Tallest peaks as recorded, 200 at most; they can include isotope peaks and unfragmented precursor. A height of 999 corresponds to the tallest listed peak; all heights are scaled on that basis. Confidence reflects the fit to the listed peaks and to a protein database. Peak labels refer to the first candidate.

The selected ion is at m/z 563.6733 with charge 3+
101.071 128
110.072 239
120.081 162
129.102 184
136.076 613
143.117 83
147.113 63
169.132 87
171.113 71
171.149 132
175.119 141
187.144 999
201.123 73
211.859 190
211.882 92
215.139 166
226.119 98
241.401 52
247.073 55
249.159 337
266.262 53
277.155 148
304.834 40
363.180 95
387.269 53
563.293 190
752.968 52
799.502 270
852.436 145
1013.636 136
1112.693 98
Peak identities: imm. Q = 101.071; imm. H = 110.072; y1 = 175.119; a2 = 187.144; VT internal = 201.123; b2 = 215.139; PQ internal = 226.119; PQH internal = 363.180; y3 = 387.269; PQHVT internal = 563.293; y7 = 799.502; y9 = 1013.636; y10 = 1112.693
Best hit: TLPQHVTLPTTLIVR
Certainty: 0.90
Modifications: none; Chemical formula: C77H133N21O21; Neutral mass: 1687.998 Da

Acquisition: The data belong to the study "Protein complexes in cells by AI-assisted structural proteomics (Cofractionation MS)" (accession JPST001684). Species of origin: Bacillus subtilis subsp. subtilis str. 168. Sample details: strain: 168. Proteins were proteolysed with trypsin. Data acquired on Q Exactive.